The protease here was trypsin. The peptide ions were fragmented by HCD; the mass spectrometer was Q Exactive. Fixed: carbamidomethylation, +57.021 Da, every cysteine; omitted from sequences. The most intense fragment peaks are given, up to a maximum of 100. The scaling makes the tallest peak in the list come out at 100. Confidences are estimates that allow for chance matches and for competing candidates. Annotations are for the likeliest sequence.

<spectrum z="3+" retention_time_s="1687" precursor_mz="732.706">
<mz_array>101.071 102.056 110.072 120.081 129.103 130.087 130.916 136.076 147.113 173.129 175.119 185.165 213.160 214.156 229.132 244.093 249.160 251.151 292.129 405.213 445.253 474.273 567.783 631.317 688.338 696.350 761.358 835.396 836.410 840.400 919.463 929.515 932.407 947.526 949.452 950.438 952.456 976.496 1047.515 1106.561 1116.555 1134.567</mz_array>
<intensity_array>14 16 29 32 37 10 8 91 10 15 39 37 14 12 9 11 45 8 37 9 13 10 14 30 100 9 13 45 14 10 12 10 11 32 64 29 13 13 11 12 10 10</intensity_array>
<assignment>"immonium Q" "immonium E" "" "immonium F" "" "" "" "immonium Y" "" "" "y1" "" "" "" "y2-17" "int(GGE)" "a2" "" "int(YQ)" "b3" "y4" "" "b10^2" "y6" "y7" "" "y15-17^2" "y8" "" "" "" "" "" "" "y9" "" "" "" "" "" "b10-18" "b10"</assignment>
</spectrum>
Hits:
- IYQRPFGGQSLNFGGEQAAR	99%
Elemental formula: C97H146N30O29
Theoretical neutral mass: 2195.0872 Da
Explained intensity: 62%
Bonds covered: 8 of 19
Precursor neutral mass: 2195.096 Da
Stretches of unproven order: I1-Q3, R4-S10, G15-E16, Q17-A19